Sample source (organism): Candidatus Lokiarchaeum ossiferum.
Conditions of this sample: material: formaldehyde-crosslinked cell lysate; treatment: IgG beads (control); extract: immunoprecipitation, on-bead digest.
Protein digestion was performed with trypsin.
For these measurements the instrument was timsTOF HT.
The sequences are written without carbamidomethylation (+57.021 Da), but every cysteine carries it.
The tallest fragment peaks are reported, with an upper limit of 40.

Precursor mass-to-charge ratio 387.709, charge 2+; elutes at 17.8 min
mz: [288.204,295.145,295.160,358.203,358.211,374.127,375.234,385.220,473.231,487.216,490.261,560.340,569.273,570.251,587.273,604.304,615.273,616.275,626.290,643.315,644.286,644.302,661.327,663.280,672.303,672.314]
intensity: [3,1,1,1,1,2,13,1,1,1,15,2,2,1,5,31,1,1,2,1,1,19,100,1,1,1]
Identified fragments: 288.204: y2 +IR | 375.234: y3 +S | 490.261: y4 +D | 604.304: y5 +N | 661.327: y6 +G | 487.216: b5 | 358.211: y3-NH3 | 473.231: y4-NH3 | 587.273: y5-NH3 | 643.315: y6-H2O | 644.302: y6-NH3 | 374.127: int. GNDS
Candidates:
1) LGNDSIR (confident)
Mods: none; Monoisotopic mass: 773.4032 Da; Matched intensity: 91%; Bond coverage: 5 of 6; Protein match: Tungsten-containing aldehyde ferredoxin oxidoreductase (NEF87_000184, A0ABY6HK49); Position in protein: 420-426; Protein's organism: Candidatus Lokiarchaeum; Residues the ladder does not order: I6-R7